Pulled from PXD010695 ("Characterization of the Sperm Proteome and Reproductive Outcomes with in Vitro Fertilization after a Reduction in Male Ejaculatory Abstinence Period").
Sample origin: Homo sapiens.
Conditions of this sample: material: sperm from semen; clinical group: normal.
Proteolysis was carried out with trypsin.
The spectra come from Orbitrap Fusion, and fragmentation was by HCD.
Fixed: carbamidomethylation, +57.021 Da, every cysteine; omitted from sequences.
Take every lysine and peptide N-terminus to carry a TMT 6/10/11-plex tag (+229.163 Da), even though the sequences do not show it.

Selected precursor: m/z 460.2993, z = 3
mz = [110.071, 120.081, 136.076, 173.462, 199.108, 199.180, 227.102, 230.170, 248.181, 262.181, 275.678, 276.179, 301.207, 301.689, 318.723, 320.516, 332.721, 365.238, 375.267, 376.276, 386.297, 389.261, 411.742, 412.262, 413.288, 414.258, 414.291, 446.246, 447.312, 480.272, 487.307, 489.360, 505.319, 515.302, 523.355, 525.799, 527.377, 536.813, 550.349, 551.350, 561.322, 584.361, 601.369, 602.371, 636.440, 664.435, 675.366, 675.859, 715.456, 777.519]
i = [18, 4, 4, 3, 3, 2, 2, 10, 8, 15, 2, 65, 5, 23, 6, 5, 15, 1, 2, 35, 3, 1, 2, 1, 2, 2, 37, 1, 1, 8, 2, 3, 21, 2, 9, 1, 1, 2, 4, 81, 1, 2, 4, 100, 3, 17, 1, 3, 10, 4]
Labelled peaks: 376.276 [y1 +K]; 505.319 [y2 +E]; 602.371 [y3 +P]; 301.689 [y3++]; 715.456 [y4 +L]; 301.207 [b1 +A]; 414.291 [b2 +L]; 551.350 [b3 +H]; 276.179 [b3++]; 664.435 [b4 +L]; 332.721 [b4++]; 777.519 [b5 +L]; 389.261 [b5++]; 487.307 [y2-H2O]; 584.361 [y3-H2O]; 386.297 [a2]; 523.355 [a3]; 636.440 [a4]; 199.108 [int(PE-CO)]; 227.102 [int(PE)]; 110.071 [immonium H]; 230.170 [cleaved tag]
Match: ALHLLPEK - 99%
Chemical formula: C59[13C]8H113N13[15N]2O15 | Precursor error: +0.8 ppm | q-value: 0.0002 | Taxon: Homo sapiens | Measured neutral mass: 1377.876 Da | Order not fixed by the main ion series: none